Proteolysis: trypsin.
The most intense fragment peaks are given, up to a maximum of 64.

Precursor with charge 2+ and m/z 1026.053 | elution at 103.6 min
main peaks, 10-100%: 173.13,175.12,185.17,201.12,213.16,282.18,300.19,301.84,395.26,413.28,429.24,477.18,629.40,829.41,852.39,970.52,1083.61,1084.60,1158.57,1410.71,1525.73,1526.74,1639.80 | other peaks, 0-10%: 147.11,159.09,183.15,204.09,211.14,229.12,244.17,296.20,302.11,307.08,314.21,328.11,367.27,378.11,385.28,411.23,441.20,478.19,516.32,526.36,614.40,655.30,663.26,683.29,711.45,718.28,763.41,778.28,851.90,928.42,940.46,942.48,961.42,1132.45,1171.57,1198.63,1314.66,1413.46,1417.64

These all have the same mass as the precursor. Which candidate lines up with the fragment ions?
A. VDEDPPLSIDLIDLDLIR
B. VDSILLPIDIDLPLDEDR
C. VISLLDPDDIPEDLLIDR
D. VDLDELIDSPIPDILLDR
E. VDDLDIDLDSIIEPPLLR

The answer is C. For the b and y ions, the match counts are 3 for A, 2 for B, 12 for C, 3 for D and 1 for E.

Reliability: 0.99
Assigned peaks:
ion	m/z
int IS-CO	173.13
y1	175.12
int IP-CO	183.15
a2	185.17
int IS	201.12
int IP	211.14
b2	213.16
int LD	229.12
b3-H2O	282.18
int ISL-H2O	296.20
b3	300.19
int ISL	314.21
int DPD	328.11
a4	385.28
b4-H2O	395.26
b4	413.28
int SLLD	429.24
int LDPD	441.20
y4	516.32
b5	526.36
y5	629.40
y8	970.52
y9	1083.61
y10	1198.63
y12	1410.71
y13	1525.73